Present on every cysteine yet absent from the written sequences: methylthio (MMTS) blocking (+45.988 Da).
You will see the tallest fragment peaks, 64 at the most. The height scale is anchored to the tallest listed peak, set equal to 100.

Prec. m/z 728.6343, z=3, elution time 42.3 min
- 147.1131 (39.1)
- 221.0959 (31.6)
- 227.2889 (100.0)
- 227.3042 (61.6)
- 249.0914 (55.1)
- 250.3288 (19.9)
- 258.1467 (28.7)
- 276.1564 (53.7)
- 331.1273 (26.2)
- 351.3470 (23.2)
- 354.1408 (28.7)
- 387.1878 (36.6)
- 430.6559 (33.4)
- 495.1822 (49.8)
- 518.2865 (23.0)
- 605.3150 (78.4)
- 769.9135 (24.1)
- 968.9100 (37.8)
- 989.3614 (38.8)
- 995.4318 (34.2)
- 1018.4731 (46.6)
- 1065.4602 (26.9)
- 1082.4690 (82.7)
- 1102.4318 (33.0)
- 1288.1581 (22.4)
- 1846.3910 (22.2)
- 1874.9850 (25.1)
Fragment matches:
y1 +K 147.1131
y2 +E 276.1564
y4 +LE 518.2865
y5 +S 605.3150
y8 +NEM[Oxidation] 995.4318
y9 +S 1082.4690
b2 +M[Oxidation]T 249.0914
b7²⁺ 430.6559
b8 +E 989.3614
b8²⁺ 495.1822
b9 +L 1102.4318
y2-H2O 258.1467
y3-H2O 387.1878
y9-CH4SO 1018.4731
y9-NH3 1065.4602
a2 221.0959
internal SNE 331.1273
internal ESH 354.1408
Call: M[Oxidation]TEESHEELSNEM[Oxidation]SLEEK
Confidence in the match: 99%
PTMs: oxidation on M1 and oxidation on M13
Elemental formula: C86H138N22O40S2
Calculated mass: 2182.8882 Da
Mass error: -3.3 ppm
Intensity explained: 69%
Bond coverage: 9 of 17
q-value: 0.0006
Neutral mass: 2182.881 Da

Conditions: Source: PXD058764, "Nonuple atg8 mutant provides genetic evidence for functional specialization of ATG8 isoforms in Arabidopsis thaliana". The sample originates from Arabidopsis thaliana. Recorded for this sample: strain: Col-0; material: seedlings, 7-day-old; extract: streptavidin pull-down of biotinylated proteins, on-bead trypsin digest. Digestion of the proteins employed trypsin. How were the spectra acquired? On Orbitrap Exploris 480, using HCD.